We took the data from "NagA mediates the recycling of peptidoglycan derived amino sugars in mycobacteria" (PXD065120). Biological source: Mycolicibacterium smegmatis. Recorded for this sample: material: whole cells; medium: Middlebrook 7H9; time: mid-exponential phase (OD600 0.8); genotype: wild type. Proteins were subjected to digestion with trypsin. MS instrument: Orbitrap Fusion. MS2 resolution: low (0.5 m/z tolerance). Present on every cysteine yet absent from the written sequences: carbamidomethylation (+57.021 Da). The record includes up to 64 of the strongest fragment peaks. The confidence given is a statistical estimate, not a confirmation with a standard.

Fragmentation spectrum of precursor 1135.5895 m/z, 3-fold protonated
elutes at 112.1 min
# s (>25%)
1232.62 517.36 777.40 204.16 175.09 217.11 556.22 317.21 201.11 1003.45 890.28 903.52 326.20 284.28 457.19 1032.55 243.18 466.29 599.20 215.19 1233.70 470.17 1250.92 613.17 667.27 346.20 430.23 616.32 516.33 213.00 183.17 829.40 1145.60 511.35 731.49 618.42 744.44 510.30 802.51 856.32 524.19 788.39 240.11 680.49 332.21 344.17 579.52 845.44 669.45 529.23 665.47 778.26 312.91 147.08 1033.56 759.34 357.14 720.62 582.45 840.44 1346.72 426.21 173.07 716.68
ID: AM[Oxidation]LQDMAILTGGQVISEEVGLSLETADVSLLGK
Confidence: 65%
Also possible: AMLQDM[Oxidation]AILTGGQVISEEVGLSLETADVSLLGK (prob. 30%)
From protein: Chaperonin GroEL 2 (groEL2, A0QQU5)
Measured neutral mass: 3403.747 Da
Fragment annotation, assuming the first:
  147.08 y1+
  204.16 y2+
  317.21 y3+
  430.23 y4+
  517.36 y5+
  616.32 y6+
  731.49 y7+
  802.51 y8+
  903.52 y9+
  1032.55 y10+
  1145.60 y11+
  1232.62 y12+
  332.21 b3+
  777.40 b7+
  1003.45 b9+
  1346.72 b13+
  201.11 b2-H2O+
  759.34 b7-H2O+
  778.26 b7+ isotope
  1033.56 y10+ isotope
  1233.70 y12+ isotope